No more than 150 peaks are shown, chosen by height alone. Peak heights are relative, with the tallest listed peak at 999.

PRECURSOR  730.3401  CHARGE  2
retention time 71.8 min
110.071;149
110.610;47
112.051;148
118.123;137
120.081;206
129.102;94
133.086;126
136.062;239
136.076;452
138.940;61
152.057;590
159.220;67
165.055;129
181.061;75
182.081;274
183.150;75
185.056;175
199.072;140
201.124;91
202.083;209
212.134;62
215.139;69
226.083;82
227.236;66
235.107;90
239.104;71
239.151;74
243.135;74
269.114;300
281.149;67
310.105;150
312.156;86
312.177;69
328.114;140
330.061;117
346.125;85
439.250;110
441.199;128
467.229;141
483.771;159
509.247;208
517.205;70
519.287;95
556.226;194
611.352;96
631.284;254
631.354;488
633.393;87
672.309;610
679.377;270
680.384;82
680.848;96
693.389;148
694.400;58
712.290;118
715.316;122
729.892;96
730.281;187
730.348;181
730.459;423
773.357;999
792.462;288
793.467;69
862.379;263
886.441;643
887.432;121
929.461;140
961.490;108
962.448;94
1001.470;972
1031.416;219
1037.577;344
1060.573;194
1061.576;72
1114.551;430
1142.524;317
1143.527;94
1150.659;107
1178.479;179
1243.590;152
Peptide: ESELDLTYGNRY [high, 99%]
Error: +2.0 ppm
Explained intensity: 38%
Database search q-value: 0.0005
Protein: Glucose-6-phosphate 1-dehydrogenase (G6PD, P11413)
Organism: Homo sapiens
Residues the ladder does not order: E1-S2, G9-R11
Peak identities: y6 at 773.357, y8 at 1001.470, y7 at 886.441, y5 at 672.309, imm Y at 136.076, y9 at 1114.551, y1 at 182.081, b11-NH3^2 at 631.284, y4 at 509.247, b5-H2O at 556.226, y10 at 1243.590, b3-H2O at 328.114, b2-H2O at 199.072, b4-H2O at 441.199, b3 at 346.125, int. EL at 243.135, int. LT at 215.139

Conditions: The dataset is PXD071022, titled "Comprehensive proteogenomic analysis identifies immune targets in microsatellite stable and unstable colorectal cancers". The specimen is from Homo sapiens. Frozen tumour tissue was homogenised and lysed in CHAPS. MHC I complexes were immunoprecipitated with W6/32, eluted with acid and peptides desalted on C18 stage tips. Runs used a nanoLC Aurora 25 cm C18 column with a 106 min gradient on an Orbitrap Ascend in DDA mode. Conditions of this sample: material: primary tumor tissue (rectum); clinical group: rectum adenocarcinoma; extract: HLA class I peptides (W6/32 immunoprecipitation). The peptides went into the measurement without being digested by a protease. Instrument = Orbitrap Ascend.